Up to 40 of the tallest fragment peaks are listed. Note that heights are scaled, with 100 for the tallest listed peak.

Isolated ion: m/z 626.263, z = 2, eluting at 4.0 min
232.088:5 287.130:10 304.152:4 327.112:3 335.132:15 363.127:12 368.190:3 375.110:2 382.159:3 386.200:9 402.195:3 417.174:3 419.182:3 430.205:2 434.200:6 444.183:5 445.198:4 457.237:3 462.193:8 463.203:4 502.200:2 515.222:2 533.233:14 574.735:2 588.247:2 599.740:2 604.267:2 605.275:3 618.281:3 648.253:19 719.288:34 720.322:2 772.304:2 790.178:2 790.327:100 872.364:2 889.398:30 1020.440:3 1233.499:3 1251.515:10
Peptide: SSGMVAADNDER
Confidence: 99%
PTMs: none
Bond coverage: 6 of 11
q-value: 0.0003
Neutral mass: 1250.511 Da
Explained peaks: {"232.09": "b3", "287.13": "y2-NH3", "335.13": "a4", "363.13": "b4", "419.18": "y3", "434.20": "a5", "444.18": "b5-H2O", "445.20": "y8^2", "462.19": "b5", "502.20": "y9-NH3^2", "515.22": "b6-H2O", "533.23": "b6", "604.27": "b7", "648.25": "y5", "719.29": "y6", "772.30": "y7-H2O", "790.33": "y7", "872.36": "y8-NH3", "889.40": "y8", "1020.44": "y9", "1251.52": "prec"}

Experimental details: Cleavage enzyme: trypsin.